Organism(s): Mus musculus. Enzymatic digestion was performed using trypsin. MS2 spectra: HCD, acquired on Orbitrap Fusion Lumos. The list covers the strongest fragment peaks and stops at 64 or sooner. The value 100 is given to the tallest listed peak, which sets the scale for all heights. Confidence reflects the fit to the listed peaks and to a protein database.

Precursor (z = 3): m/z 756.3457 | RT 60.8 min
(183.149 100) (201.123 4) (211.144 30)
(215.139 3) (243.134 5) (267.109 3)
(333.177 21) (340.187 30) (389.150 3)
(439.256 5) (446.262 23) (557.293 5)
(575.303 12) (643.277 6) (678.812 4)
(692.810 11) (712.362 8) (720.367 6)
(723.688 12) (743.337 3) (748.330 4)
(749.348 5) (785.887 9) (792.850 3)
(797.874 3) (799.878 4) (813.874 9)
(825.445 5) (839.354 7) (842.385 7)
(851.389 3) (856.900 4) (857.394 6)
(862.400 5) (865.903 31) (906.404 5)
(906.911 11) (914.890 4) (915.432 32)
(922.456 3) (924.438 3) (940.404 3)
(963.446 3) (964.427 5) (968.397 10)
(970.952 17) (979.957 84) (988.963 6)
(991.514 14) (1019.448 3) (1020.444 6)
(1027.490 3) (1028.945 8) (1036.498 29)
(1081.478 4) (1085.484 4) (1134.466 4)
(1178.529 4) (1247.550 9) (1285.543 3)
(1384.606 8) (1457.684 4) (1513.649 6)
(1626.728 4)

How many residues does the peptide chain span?
18 amino acid residues.

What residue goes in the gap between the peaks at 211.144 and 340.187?
With a residue mass of 129.043, glutamate (E) matches the gap of 129.043.

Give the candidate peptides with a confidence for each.
PIEVC[+57.0215]MYREPS[+79.9663]LHEIGEK (0.99)

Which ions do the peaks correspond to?
a2+ 183.149, b2+ 211.144, int. IE-CO 215.139, int. IE 243.134, int. HE 267.109, y3+ 333.177, b3+ 340.187, int. EVC[+57.0215] 389.150, b4+ 439.256, y4+ 446.262, y5-H2O+ 557.293, y5+ 575.303, y11-H2O++ 678.812, y6+ 712.362, y12-H3PO4++ 720.367, prec-H3PO4+++ 723.688, y13-H3PO4++ 785.887, b13-H3PO4++ 797.874, y7+ 825.445, b14-H3PO4++ 862.400, y14-H3PO4++ 865.903, y14++ 914.890, y15-H3PO4++ 915.432, y15++ 964.427, y16-H3PO4++ 979.957, y9-H3PO4+ 991.514, y16-NH3++ 1020.444, y16++ 1028.945, y17-H3PO4++ 1036.498, y17++ 1085.484, b9+ 1178.529, b12-H3PO4+ 1457.684